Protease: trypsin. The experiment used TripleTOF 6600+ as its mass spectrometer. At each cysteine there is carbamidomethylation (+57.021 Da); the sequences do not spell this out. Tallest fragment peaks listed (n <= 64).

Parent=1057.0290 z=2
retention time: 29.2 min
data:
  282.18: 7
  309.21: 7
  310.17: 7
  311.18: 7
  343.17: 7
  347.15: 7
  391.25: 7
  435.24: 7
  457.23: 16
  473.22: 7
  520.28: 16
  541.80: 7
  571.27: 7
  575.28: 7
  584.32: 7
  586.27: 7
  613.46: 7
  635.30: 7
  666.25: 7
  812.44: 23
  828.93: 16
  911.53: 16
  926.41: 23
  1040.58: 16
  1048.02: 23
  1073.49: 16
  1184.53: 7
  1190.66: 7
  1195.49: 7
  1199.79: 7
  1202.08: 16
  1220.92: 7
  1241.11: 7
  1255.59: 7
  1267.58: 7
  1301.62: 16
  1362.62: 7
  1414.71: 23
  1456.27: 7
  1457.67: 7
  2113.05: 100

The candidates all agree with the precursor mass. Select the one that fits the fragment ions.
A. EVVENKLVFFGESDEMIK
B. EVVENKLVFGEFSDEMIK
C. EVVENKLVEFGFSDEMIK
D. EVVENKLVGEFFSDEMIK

C, sequence EVVENKLVEFGFSDEMIK. Per candidate, the matched b and y ions number 9 for A, 9 for B, 12 for C and 9 for D.

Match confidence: confident
Peak assignments: 520.28 y4, 635.30 y5, 926.41 y8, 1073.49 y9, 1301.62 y11, 1414.71 y12, 828.93 y14(2+), 457.23 b4, 571.27 b5, 812.44 b7, 911.53 b8, 1040.58 b9, 1184.53 y10-H2O, 1048.02 prec-H2O(2+)